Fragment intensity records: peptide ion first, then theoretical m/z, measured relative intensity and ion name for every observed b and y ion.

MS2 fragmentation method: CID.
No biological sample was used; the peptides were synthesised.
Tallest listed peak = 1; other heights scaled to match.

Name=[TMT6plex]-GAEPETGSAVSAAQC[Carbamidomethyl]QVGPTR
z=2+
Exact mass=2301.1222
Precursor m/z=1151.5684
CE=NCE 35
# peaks
487.271 : 1.00 <b3>
1815.865 : 0.94 <y18>
1174.563 : 0.72 <y11>
1128.573 : 0.52 <b10>
1016.494 : 0.37 <y9>
1589.770 : 0.37 <y16>
713.367 : 0.35 <b5>
1029.505 : 0.34 <b9>
1488.722 : 0.34 <y15>
1087.531 : 0.30 <y10>
1273.632 : 0.27 <y12>
945.457 : 0.21 <y8>
958.468 : 0.20 <b8>
1344.669 : 0.19 <y13>
1286.643 : 0.18 <b12>
1357.680 : 0.17 <b13>
430.241 : 0.16 <y4>
817.398 : 0.16 <y7>
1215.605 : 0.15 <b11>
1485.738 : 0.14 <b14>
814.414 : 0.12 <b6>
358.229 : 0.11 <b2>
1872.896 : 0.11 <b17>
1431.701 : 0.10 <y14>
871.436 : 0.09 <b7>
1773.828 : 0.08 <b16>
529.309 : 0.06 <y5>
657.368 : 0.06 <y6>
1929.917 : 0.06 <b18>
1944.908 : 0.06 <y19>
584.324 : 0.04 <b4>
1645.769 : 0.04 <b15>
908.436 : 0.03 <y18²⁺>
744.865 : 0.02 <y15²⁺>
1718.813 : 0.02 <y17>
373.219 : 0.01 <y3>

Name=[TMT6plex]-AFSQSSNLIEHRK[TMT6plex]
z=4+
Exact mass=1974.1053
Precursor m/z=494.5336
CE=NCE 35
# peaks
656.880 : 1.00 <y9²⁺>
569.848 : 0.75 <y7²⁺>
456.285 : 0.72 <y5²⁺>
613.364 : 0.71 <y8²⁺>
512.827 : 0.38 <y6²⁺>
438.256 : 0.28 <y9³⁺>
663.366 : 0.25 <b4>
448.276 : 0.21 <b2>
535.308 : 0.21 <b3>
409.245 : 0.20 <y8³⁺>
399.743 : 0.18 <y4²⁺>
335.222 : 0.16 <y3²⁺>
533.953 : 0.16 <b12³⁺>
376.276 : 0.11 <y1>
750.398 : 0.08 <b5>
380.235 : 0.07 <y7³⁺>
301.207 : 0.05 <b1>
509.953 : 0.03 <y11³⁺>
558.976 : 0.03 <y12³⁺>
720.910 : 0.03 <y10²⁺>
837.430 : 0.03 <b6>
951.473 : 0.03 <b7>
304.526 : 0.02 <y5³⁺>
342.220 : 0.02 <y6³⁺>
669.436 : 0.02 <y3>

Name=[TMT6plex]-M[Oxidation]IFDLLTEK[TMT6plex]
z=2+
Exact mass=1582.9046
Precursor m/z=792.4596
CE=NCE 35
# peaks
832.534 : 1.00 <y5>
752.385 : 0.55 <b4>
606.366 : 0.36 <y3>
376.276 : 0.35 <y1>
1094.630 : 0.30 <y7>
1207.714 : 0.26 <y8>
719.450 : 0.25 <y4>
1208.643 : 0.24 <b8>
947.561 : 0.19 <y6>
377.206 : 0.18 <b1>
505.318 : 0.17 <y2>
637.358 : 0.13 <b3>
978.553 : 0.13 <b6>
865.469 : 0.12 <b5>
490.290 : 0.10 <b2>
1079.601 : 0.05 <b7>
547.818 : 0.01 <y7²⁺>

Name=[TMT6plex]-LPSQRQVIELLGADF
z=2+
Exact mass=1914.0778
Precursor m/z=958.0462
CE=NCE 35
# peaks
875.507 : 1.00 <b14²⁺>
782.475 : 0.46 <b12²⁺>
697.422 : 0.44 <b10²⁺>
640.880 : 0.29 <b9²⁺>
753.964 : 0.29 <b11²⁺>
1572.838 : 0.28 <y14>
817.993 : 0.27 <b13²⁺>
343.254 : 0.12 <b1>
939.557 : 0.09 <b6>
1151.710 : 0.09 <b8>
1280.752 : 0.09 <b9>
1393.836 : 0.07 <b10>
576.359 : 0.06 <b8²⁺>
811.499 : 0.04 <b5>
877.467 : 0.04 <y8>
1038.626 : 0.04 <b7>
519.817 : 0.03 <b7²⁺>
1506.921 : 0.03 <b11>
522.256 : 0.02 <y5>
635.340 : 0.02 <y6>
655.398 : 0.02 <b4>
764.383 : 0.02 <y7>
786.923 : 0.02 <y14²⁺>
1260.695 : 0.02 <y11>

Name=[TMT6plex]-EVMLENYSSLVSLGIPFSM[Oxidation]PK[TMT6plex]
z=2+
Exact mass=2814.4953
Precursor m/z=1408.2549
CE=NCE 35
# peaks
951.517 : 1.00 <y6>
1494.771 : 0.83 <b11>
1864.993 : 0.70 <b15>
1321.739 : 0.46 <y10>
1121.623 : 0.43 <y8>
1751.909 : 0.34 <b14>
1057.556 : 0.33 <y17²⁺>
1108.555 : 0.28 <b7>
473.328 : 0.23 <y2>
945.491 : 0.21 <b6>
831.448 : 0.20 <b5>
1581.803 : 0.20 <b12>
1195.587 : 0.19 <b8>
1282.619 : 0.15 <b9>
1234.707 : 0.13 <y9>
702.406 : 0.12 <b4>
1694.887 : 0.11 <b13>
589.322 : 0.10 <b3>
1064.601 : 0.10 <y7>
1707.955 : 0.09 <y14>
1620.923 : 0.07 <y13>
1533.891 : 0.05 <y12>
1985.062 : 0.05 <y16>
458.281 : 0.04 <b2>
707.396 : 0.04 <y4>
1420.807 : 0.04 <y11>
1871.019 : 0.04 <y15>
620.364 : 0.03 <y3>
1179.618 : 0.03 <y19²⁺>
854.464 : 0.02 <y5>
936.013 : 0.02 <y15²⁺>
993.034 : 0.02 <y16²⁺>
1114.098 : 0.02 <y18²⁺>
1395.703 : 0.02 <b10>
1962.046 : 0.01 <b16>

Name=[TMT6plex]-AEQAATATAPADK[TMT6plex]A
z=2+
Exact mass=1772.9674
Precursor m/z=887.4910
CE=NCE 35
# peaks
730.430 : 1.00 <y5>
447.313 : 0.99 <y2>
1327.669 : 0.72 <b12>
842.967 : 0.62 <b13²⁺>
973.515 : 0.60 <b8>
801.430 : 0.56 <b6>
872.468 : 0.44 <b7>
1044.552 : 0.44 <b9>
629.346 : 0.32 <b4>
902.514 : 0.32 <y7>
700.383 : 0.30 <b5>
1074.599 : 0.28 <y9>
558.308 : 0.24 <b3>
1145.636 : 0.24 <y10>
430.250 : 0.16 <b2>
1216.673 : 0.16 <y11>
1344.732 : 0.15 <y12>
301.207 : 0.09 <b1>
562.340 : 0.09 <y3>
1473.775 : 0.06 <y13>
1212.642 : 0.05 <b11>
633.377 : 0.04 <y4>
672.870 : 0.03 <y12²⁺>
573.322 : 0.01 <y10²⁺>
1141.605 : 0.01 <b10>

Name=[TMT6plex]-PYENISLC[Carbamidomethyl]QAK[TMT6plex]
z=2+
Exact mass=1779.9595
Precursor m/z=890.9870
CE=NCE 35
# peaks
935.518 : 1.00 <y6>
733.372 : 0.79 <b4>
376.276 : 0.73 <y1>
846.456 : 0.68 <b5>
735.402 : 0.61 <y4>
1162.645 : 0.54 <y8>
619.329 : 0.48 <b3>
848.486 : 0.32 <y5>
933.488 : 0.32 <b6>
1048.602 : 0.29 <y7>
1046.572 : 0.23 <b7>
490.286 : 0.22 <b2>
1291.688 : 0.20 <y9>
1334.661 : 0.19 <b9>
447.313 : 0.17 <y2>
575.371 : 0.16 <y3>
1405.698 : 0.16 <b10>
1206.603 : 0.14 <b8>
1454.751 : 0.09 <y10>
727.879 : 0.03 <y10²⁺>
581.826 : 0.01 <y8²⁺>

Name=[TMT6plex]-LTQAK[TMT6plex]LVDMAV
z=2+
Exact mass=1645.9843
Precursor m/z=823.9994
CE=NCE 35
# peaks
664.421 : 1.00 <b8²⁺>
729.941 : 0.29 <b9²⁺>
765.460 : 0.27 <b10²⁺>
606.908 : 0.16 <b7²⁺>
557.373 : 0.10 <b6²⁺>
500.831 : 0.07 <b5²⁺>
1304.745 : 0.03 <y10>
343.254 : 0.02 <b1>
572.361 : 0.02 <b3>
643.398 : 0.02 <b4>
1004.601 : 0.02 <y7>
1075.638 : 0.02 <y8>
444.302 : 0.01 <b2>
1000.656 : 0.01 <b5>

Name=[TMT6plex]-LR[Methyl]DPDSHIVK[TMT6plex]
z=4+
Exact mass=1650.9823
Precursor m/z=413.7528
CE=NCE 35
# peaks
532.788 : 1.00 <b7²⁺>
475.344 : 0.64 <y2>
420.742 : 0.44 <b5²⁺>
376.276 : 0.42 <y1>
314.703 : 0.34 <b3²⁺>
406.763 : 0.19 <y5²⁺>
589.330 : 0.19 <b8²⁺>
513.371 : 0.17 <b2>
393.222 : 0.15 <b8³⁺>
355.528 : 0.14 <b7³⁺>
588.428 : 0.09 <y3>
464.258 : 0.07 <b6²⁺>
294.718 : 0.04 <y3²⁺>
426.245 : 0.04 <b9³⁺>
238.176 : 0.02 <y2²⁺>
363.229 : 0.02 <b4²⁺>
437.252 : 0.02 <y9³⁺>
628.398 : 0.02 <b3>
257.189 : 0.01 <b2²⁺>
343.254 : 0.01 <b1>
380.547 : 0.01 <y8³⁺>